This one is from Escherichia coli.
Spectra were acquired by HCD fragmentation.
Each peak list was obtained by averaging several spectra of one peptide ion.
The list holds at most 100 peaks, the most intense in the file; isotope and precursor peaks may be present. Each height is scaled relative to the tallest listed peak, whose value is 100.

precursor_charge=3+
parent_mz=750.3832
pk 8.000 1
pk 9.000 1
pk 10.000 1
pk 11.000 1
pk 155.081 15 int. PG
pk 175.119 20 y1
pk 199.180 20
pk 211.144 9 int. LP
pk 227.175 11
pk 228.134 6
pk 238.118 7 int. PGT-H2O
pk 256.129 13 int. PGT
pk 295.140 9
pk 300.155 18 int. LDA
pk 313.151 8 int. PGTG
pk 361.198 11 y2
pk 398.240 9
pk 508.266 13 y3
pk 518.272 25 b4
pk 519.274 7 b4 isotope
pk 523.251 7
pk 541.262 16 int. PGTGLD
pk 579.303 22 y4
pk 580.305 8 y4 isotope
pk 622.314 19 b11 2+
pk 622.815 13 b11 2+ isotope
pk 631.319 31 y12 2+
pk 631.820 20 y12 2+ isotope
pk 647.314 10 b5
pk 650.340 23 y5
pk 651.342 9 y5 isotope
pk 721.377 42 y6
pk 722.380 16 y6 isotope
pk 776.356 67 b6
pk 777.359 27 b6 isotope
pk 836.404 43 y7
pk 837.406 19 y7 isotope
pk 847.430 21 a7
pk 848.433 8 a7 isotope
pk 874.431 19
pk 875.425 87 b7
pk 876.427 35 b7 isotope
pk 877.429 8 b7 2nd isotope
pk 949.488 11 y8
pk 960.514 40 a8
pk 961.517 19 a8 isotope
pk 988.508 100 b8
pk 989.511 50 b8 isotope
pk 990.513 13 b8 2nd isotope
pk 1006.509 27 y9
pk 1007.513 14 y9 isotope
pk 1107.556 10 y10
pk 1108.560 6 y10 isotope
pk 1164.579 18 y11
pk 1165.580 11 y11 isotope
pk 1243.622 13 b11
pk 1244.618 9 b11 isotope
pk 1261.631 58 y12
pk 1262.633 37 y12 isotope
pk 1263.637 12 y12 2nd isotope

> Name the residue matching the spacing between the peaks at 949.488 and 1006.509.
For a gap of 57.021, the match is glycine (G), with residue mass 57.021.

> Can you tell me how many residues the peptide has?
The peptide has 20 residues.

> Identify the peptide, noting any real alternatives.
RFVDEEVLPGTGLDAAAFWR
Assignment confidence: 99%

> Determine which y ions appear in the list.
y1, y2, y3, y4, y5, y6, y7, y8, y9, y10, y11 and y12.

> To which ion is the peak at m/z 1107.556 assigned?
That's y10 at m/z 1107.556, in other words the last 10 residues (TGLDAAAFWR), charge 1+.

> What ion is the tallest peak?
Identity of m/z 988.508: b8 - the first 8 residues (RFVDEEVL), charge 1+.

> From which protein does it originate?
Malate synthase G (glcB, P37330), residues 18 to 37.